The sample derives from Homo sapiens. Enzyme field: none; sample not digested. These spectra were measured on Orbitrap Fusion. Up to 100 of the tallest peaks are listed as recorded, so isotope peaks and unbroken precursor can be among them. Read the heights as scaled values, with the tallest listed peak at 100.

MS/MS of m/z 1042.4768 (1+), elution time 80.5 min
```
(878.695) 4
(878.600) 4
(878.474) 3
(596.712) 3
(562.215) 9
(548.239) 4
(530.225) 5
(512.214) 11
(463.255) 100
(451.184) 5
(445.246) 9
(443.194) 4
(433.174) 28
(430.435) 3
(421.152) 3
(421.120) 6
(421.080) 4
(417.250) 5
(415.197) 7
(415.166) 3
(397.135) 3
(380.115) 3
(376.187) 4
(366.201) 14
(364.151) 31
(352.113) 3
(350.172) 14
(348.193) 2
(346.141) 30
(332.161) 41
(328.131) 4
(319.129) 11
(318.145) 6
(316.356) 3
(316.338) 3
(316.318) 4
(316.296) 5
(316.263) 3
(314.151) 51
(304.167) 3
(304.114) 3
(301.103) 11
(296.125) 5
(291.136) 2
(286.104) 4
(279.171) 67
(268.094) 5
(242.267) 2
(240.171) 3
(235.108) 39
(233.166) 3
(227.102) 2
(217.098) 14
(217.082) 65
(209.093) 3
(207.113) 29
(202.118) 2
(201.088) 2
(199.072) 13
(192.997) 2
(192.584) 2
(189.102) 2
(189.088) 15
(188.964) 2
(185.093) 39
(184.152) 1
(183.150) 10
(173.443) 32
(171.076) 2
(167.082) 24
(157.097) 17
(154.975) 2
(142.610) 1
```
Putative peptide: SEFSEPSFI (99%)
Modifications: none
Mass error: +3.9 ppm
Matched intensity: 50%
Bond coverage: 6 of 8
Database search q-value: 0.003
Source protein: Protein C-ets-1 (ETS1, P14921)
Location: 173-181
Taxon: Homo sapiens
Measured neutral mass: 1041.470 Da
Matched peaks: a2 = 189.09; b2 = 217.08; y2 = 279.17; int(PSF-H2O) = 314.15; int(PSF) = 332.16; y3-H2O = 348.19; b3 = 364.15; y3 = 366.20; b4-H2O = 433.17; y4-H2O = 445.25; b4 = 451.18; y4 = 463.26; b5-H2O = 562.22